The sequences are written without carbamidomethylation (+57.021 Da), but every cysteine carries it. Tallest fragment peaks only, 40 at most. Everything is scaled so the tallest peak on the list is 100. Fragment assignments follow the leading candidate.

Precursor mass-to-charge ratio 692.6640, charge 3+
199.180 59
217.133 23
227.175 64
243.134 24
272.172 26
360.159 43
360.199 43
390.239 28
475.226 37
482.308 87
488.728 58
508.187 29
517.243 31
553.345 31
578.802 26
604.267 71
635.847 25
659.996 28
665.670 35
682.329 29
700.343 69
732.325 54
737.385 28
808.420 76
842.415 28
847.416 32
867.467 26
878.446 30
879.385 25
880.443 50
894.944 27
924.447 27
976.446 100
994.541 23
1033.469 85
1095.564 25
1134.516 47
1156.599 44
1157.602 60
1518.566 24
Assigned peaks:
243.134,int LE
360.199,y3
475.226,y4
488.728,y8^2
517.243,y9^2
604.267,y5
682.329,b6-H2O
700.343,b6
732.325,y6
924.447,b8-H2O
976.446,y8
1033.469,y9
1134.516,y10
Proposed peptide: QHSSLFLETGPFQEDQGR
Conf.: 99%
Modified residues: none; Precursor mass error: -0.3 ppm; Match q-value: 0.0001; Species: Chaetomium thermophilum

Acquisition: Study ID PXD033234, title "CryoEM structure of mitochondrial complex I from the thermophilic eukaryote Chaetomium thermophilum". The sample under study is from Thermochaetoides thermophila. Recorded for this sample: material: purified mitochondrial complex I. The protein sample was treated with trypsin for digestion. Measured on Orbitrap Fusion Lumos (HCD).